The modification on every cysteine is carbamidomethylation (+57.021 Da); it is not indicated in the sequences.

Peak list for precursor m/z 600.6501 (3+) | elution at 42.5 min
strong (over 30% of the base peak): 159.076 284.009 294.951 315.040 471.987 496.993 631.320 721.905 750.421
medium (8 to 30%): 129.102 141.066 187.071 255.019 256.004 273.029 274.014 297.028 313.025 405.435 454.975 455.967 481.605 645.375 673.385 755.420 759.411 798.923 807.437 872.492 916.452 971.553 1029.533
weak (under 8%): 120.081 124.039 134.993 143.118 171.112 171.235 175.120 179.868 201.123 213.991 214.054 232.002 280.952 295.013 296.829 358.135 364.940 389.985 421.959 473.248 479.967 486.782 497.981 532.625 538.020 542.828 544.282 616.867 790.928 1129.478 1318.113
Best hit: GENGPGGFIVLKSASNPR [99%]
Modifications: none | Precursor mass error: -2.3 ppm | Backbone bonds with an ion: 12 of 17 | Source protein: StAR-related lipid transfer protein 3 (STARD3, Q14849) | Species: Homo sapiens | Measured neutral mass: 1798.928 Da | Order taken from the database: G1-E2, G6-F8, S15-P17
Peak identities: 721.905 [y14++], 750.421 [y15++], 631.320 [y6], 159.076 [a2], 673.385 [y13++], 759.411 [y7], 187.071 [b2], 807.437 [y16++], 798.923 [y16-NH3++], 872.492 [y8], 971.553 [y9], 473.248 [y4], 542.828 [y10++], 544.282 [y5], 358.135 [b4], 175.120 [y1], 120.081 [imm F]

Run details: organism=Homo sapiens. Peptides were produced with trypsin as the protease. Frag. method: HCD.